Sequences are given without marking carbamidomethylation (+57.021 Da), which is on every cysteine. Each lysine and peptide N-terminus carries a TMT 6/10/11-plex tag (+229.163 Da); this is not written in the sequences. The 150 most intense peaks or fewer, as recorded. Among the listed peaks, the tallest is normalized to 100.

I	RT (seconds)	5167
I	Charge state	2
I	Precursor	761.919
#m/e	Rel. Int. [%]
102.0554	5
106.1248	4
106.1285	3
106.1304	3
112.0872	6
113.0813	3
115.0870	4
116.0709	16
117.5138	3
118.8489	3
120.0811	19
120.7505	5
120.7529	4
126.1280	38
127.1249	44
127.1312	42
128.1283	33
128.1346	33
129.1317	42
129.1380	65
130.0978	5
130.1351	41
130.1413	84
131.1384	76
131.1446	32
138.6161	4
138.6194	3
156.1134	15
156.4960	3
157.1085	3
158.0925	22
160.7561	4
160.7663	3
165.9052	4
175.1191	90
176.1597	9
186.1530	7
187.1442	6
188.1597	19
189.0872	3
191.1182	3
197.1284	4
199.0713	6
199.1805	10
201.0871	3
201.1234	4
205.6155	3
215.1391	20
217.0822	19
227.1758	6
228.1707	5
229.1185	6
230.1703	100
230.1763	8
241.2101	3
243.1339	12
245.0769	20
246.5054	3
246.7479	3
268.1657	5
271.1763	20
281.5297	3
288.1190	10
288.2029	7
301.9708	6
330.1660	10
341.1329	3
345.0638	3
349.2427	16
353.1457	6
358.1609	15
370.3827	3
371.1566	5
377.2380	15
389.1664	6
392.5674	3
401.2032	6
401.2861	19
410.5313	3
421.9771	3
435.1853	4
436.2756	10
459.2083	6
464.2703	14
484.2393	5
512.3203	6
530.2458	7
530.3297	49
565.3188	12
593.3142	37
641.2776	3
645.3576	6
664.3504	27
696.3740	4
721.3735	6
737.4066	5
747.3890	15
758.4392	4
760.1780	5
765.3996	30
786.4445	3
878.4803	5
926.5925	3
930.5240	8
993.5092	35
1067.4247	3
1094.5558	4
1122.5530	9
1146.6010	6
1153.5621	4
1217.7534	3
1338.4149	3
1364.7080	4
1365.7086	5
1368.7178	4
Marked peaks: 102.06 imm. E | 112.09 imm. R-17 | 120.08 imm. F | 126.13 reporter ion | 127.12 reporter ion | 127.13 reporter ion | 128.13 reporter ion | 128.13 reporter ion | 129.13 reporter ion | 129.14 reporter ion | 130.14 reporter ion | 130.14 reporter ion | 131.14 reporter ion | 131.14 reporter ion | 157.11 y(1)-18 | 158.09 y(1)-17 | 175.12 y(1) | 187.14 TL-28 internal | 189.09 SE-28 internal | 197.13 TL-18 internal | 199.07 SE-18 internal | 199.18 II-28 internal | 201.09 EA internal | 201.12 LD-28 internal | 215.14 TL internal | 217.08 SE internal | 227.18 II internal | 229.12 LD internal | 230.17 tag ion | 243.13 EI internal | 245.08 DE internal | 271.18 y(2)-17 | 288.12 SEA internal | 288.20 y(2) | 330.17 TLD internal | 349.24 a(1) | 358.16 LDE internal | 377.24 b(1) | 389.17 SEAT internal | 401.20 ATLD internal | 401.29 y(3) | 436.28 a(2) | 459.21 TLDE internal | 464.27 b(2) | 512.32 y(4)-18 | 530.33 y(4) | 565.32 a(3) | 593.31 b(3) | 645.36 y(5) | 664.35 b(4) | 737.41 a(5) | 747.39 b(5)-18 | 758.44 y(6) | 765.40 b(5) | 878.48 b(6) | 930.52 y(8) | 993.51 b(7) | 1094.56 a(8) | 1122.55 b(8) | 1146.60 y(10)
Proposed peptides:
1. FSEATLDEIIR | secure
PTMs: only the fixed ones; Calculated monoisotopic mass: 1521.8242 Da; Bond coverage: 10 of 10; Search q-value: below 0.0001; Measured neutral mass: 1521.823 Da

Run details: The sample comes from Drosophila melanogaster. Experimental condition: material: whole embryos; time: 3-5 h after egg laying (post-MZT); extract: iPOND streptavidin pull-down of EdU-labelled nascent chromatin; multiplexed conditions: EdU pulse and thymidine chase replicates. Protein digestion was performed with trypsin. Fragmentation: HCD.